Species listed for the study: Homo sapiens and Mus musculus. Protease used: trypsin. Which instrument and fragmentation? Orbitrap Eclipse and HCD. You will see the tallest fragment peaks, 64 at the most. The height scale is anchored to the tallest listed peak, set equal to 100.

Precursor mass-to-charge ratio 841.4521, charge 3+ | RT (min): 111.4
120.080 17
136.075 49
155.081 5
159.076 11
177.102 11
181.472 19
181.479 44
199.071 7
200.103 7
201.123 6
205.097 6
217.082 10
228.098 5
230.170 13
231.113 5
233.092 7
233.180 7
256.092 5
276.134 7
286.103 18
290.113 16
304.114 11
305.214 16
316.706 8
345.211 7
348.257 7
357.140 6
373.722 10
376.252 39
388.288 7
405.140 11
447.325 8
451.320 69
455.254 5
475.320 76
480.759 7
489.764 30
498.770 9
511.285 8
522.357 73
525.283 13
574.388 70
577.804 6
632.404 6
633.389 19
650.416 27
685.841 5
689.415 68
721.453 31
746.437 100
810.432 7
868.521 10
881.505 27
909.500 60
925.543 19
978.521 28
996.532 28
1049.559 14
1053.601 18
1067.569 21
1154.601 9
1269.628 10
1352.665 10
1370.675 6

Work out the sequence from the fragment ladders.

Since the precursor at m/z 841.4521 has charge 3+, its neutral mass is 2521.334 Da.

y ladder, starting at 19.018 for water plus a proton, read from the C-terminus:
y1 451.320: +432.302 = K(+304.21)
y2 522.357: +71.037 = A
y3 650.416: +128.059 = Q
y4 721.453: +71.037 = A
y5 868.521: +147.068 = F
y6 925.543: +57.022 = G
y(n) 1053.601: +128.058 = a gap that could be Q, or A + G
Remaining mass between the last y ion and MH+: 1468.74 = an unresolved gap

b series, read from the N-terminus, beginning at a proton (1.007):
b1 376.252: +375.245 = A with the terminal +304.21
b2 475.320: +99.068 = V
b3 574.388: +99.068 = V
b4 689.415: +115.027 = perhaps D
b5 746.437: +57.022 = G
b6 909.500: +163.063 = Y
b7 996.532: +87.032 = S
b8 1067.569: +71.037 = A
b9 1154.601: +87.032 = S
b10 1269.628: +115.027 = D
b11 1370.675: +101.047 = T

Across the two ladders, b 1370.675 to the complement of y 1053.601: 99.07 = V

Putting the steps together: [TMTpro]-AVV<115.027>GYSASDTV<128.058>GFAQAK[TMTpro]. This is not a full sequence.

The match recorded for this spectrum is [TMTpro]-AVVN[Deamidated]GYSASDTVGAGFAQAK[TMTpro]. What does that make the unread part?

N[Deamidated] accounts for the 115.027 gap (calc. 115.027).
GA accounts for the 128.058 gap (calc. 128.059).
Calculated mass 2521.331 Da; observed 2521.334 Da.

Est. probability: 0.99
Labelled peaks: b5 at 746.437, b2 at 475.320, y2 at 522.357, b3 at 574.388, y1 at 451.320, b4 at 689.415, b6 at 909.500, imm. Y at 136.075, b1 at 376.252, y4 at 721.453, b7 at 996.532, b7-H2O at 978.521, y3 at 650.416, a6 at 881.505, b8 at 1067.569, y6 at 925.543, y3-NH3 at 633.389, y8 at 1053.601, internal-SDT-H2O at 286.103, imm. F at 120.080, tag ion at 305.214, b8-H2O at 1049.559, internal-GF-CO at 177.102, internal-SA at 159.076, internal-SDT at 304.114, b10 at 1269.628, internal-DT at 217.082, b11-H2O at 1352.665, y5 at 868.521, b9 at 1154.601, a2 at 447.325, a1 at 348.257, internal-AGF at 276.134, internal-AQ at 200.103, internal-DT-H2O at 199.071, y3-H2O at 632.404, internal-GF at 205.097, b11 at 1370.675, internal-TV at 201.123